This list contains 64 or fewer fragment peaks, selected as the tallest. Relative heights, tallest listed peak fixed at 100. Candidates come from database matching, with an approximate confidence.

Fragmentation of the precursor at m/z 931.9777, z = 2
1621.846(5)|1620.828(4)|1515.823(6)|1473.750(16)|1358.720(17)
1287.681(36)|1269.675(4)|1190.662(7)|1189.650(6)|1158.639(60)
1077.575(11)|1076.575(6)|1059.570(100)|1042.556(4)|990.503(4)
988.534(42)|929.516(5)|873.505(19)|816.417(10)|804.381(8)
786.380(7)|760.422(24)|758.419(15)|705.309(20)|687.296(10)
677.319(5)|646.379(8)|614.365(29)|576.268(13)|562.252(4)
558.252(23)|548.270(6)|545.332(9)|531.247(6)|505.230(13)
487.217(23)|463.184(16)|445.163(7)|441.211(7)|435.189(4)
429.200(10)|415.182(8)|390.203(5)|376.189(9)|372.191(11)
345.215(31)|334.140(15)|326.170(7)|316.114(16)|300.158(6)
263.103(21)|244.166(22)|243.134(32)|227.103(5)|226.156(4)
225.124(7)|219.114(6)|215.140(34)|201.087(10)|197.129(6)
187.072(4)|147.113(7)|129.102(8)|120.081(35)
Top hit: ELFDAEVADINTSITPK [99%]
Modified residues: none
Elemental formula: C82H131N19O30
Theoretical neutral mass: 1861.9309 Da
Error: +5.3 ppm
Intensity explained: 81%
Bond coverage: 14 of 16
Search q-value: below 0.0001
Protein: Large ribosomal subunit protein uL23 (rpl23, Q6LX09)
Protein's organism: Methanococcus maripaludis
Observed mass: 1861.941 Da
Order taken from the database: E1-L2, S13-I14
Ion assignments:
  147.113 y1
  244.166 y2
  345.215 y3
  545.332 y5
  646.379 y6
  760.422 y7
  873.505 y8
  988.534 y9
  1059.570 y10
  1158.639 y11
  1287.681 y12
  1358.720 y13
  1473.750 y14
  1620.828 y15
  243.134 b2
  390.203 b3
  505.230 b4
  576.268 b5
  705.309 b6
  804.381 b7
  129.102 y1-H2O
  226.156 y2-H2O
  1269.675 y12-H2O
  225.124 b2-H2O
  372.191 b3-H2O
  487.217 b4-H2O
  558.252 b5-H2O
  687.296 b6-H2O
  215.140 a2
  548.270 a5
  677.319 a6
  187.072 DA internal
  201.087 AE internal
  263.103 FD internal
  300.158 AEV internal
  316.114 DAE internal
  334.140 FDA internal
  376.189 LFD internal
  415.182 DAEV internal
  463.184 FDAE internal
  120.081 F immonium

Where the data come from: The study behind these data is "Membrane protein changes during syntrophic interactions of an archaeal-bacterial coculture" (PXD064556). The study's record names Nitratidesulfovibrio vulgaris str. Hildenborough and Methanococcus maripaludis S2. Sample details: treatment: monoculture; material: whole cells; medium: CCMA medium, anaerobic, 37 °C; time: stationary phase. Proteins were subjected to digestion with trypsin. The measurements used Orbitrap Exploris 480 as the mass spectrometer and HCD for fragmentation.